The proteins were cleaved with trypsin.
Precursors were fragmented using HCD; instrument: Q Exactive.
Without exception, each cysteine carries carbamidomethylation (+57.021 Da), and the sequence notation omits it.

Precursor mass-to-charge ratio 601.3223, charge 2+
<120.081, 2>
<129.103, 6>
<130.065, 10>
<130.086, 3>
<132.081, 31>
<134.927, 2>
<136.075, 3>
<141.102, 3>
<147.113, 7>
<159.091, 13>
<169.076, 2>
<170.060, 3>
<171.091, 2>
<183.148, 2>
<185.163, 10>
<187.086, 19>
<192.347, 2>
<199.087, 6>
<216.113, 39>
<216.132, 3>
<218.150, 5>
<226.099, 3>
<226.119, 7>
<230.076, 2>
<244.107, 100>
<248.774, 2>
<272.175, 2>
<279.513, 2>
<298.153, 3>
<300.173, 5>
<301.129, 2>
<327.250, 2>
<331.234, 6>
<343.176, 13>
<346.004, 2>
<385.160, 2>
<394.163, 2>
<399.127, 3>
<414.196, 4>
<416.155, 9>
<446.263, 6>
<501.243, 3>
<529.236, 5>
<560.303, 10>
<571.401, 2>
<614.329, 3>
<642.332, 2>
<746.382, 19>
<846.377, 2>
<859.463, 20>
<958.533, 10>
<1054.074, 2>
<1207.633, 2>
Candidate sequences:
#1 GWVLWNDLAK: 99%
Mods: none; Elemental formula: C58H84N14O14; Calculated monoisotopic mass: 1200.6291 Da; Error: +0.8 ppm; Share of listed intensity explained: 68%; Cleavages seen: 8 of 9; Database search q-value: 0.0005; Measured neutral mass: 1200.630 Da; Order not fixed by the main ion series: G1-W2
What each peak is: 129.103 -> y1-H2O | 130.086 -> y1-NH3 | 147.113 -> y1 | 159.091 -> immonium W | 216.113 -> a2 | 218.150 -> y2 | 226.099 -> b2-H2O | 230.076 -> ND internal | 244.107 -> b2 | 272.175 -> LW-CO internal | 300.173 -> LW internal | 301.129 -> WN internal | 331.234 -> y3 | 343.176 -> b3 | 414.196 -> NDLA internal | 416.155 -> WND internal | 446.263 -> y4 | 529.236 -> LWND internal | 560.303 -> y5 | 746.382 -> y6 | 859.463 -> y7 | 958.533 -> y8